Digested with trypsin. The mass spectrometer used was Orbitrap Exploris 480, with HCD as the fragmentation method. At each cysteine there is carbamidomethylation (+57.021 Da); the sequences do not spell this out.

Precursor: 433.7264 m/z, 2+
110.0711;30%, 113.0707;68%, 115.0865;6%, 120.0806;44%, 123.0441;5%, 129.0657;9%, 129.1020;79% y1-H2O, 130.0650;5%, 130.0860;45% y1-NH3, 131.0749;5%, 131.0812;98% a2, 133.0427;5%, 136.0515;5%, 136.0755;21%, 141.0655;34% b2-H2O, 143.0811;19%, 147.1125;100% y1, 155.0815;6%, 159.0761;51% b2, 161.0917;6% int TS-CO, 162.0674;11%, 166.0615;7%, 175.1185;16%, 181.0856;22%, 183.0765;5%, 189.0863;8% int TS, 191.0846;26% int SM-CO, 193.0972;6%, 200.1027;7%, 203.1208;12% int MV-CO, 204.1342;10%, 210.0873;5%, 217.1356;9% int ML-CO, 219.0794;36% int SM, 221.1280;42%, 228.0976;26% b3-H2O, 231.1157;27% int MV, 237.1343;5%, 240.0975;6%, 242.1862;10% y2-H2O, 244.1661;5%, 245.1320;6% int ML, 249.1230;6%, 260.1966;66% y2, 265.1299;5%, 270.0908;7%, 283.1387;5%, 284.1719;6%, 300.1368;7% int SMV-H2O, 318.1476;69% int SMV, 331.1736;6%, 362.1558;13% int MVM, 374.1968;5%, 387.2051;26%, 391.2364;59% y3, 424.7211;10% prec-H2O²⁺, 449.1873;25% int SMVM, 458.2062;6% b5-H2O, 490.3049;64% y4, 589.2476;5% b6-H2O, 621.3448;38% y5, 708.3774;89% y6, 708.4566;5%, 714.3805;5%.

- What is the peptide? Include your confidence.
  GTSMVMLK 99%

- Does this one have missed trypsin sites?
  None.